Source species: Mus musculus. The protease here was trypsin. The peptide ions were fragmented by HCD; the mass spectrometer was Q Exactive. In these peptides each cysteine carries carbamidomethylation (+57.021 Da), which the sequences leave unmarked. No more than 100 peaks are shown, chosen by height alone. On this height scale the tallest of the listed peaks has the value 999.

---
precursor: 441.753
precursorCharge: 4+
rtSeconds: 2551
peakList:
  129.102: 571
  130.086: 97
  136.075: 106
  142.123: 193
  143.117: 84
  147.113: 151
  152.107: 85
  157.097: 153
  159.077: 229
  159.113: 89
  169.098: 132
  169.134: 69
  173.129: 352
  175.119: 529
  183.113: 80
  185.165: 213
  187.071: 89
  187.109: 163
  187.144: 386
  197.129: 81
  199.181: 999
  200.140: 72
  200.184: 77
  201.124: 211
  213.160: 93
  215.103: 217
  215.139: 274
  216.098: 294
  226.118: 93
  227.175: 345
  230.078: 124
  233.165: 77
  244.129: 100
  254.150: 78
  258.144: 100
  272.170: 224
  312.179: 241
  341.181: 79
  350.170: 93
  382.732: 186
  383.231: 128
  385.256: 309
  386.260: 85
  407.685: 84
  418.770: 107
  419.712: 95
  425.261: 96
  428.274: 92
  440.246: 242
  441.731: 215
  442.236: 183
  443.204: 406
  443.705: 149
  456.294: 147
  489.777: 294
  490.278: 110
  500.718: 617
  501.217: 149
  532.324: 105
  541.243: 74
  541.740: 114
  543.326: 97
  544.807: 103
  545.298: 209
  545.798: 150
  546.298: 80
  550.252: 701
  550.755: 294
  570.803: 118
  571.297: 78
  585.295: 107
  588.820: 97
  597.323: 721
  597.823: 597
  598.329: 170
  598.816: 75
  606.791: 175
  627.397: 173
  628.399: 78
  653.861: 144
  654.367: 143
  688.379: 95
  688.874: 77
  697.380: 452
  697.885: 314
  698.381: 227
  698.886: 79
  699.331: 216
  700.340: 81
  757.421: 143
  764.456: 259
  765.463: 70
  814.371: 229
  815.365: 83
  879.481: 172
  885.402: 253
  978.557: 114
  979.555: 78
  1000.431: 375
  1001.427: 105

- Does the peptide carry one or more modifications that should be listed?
  The answer is yes: deamidation on N10.

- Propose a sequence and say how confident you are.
  LTGVSISQVN[+0.9840]HNKPLR
Posterior probability: 0.99

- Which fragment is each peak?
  {"597.323": "y10 2+", "597.823": "y10 2+ 13C", "175.119": "y1", "697.380": "y12 2+", "187.144": "a2", "697.885": "y12 2+ 13C", "385.256": "y3", "489.777": "y8 2+", "215.139": "b2", "764.456": "y6", "698.381": "y12 2+ 13C2", "545.298": "y9-NH3 2+", "382.732": "y6 2+", "627.397": "y5", "879.481": "y7", "598.329": "y10 2+ 13C2", "545.798": "y9-NH3 2+ 13C", "653.861": "y11 2+", "654.367": "y11 2+ 13C", "383.231": "y6 2+ 13C", "978.557": "y8", "490.278": "y8 2+ 13C", "244.129": "GVS internal", "258.144": "TGV internal", "588.820": "y10-NH3 2+", "688.379": "y12-H2O 2+", "226.118": "GVS-H2O internal", "386.260": "y3 13C", "197.129": "b2-H2O", "546.298": "y9-NH3 2+ 13C2", "698.886": "y12 2+ 13C3", "979.555": "y8 13C", "628.399": "y5 13C", "254.150": "b3-H2O", "688.874": "y12-H2O 2+ 13C", "765.463": "y6 13C"}

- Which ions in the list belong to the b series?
  b2.

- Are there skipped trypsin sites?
  No.

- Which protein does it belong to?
  Flotillin-1 (Flot1, O08917), residues 411 to 426.

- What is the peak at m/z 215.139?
  m/z 215.139 corresponds to b2, i.e. the first 2 residues (LT), charge 1+.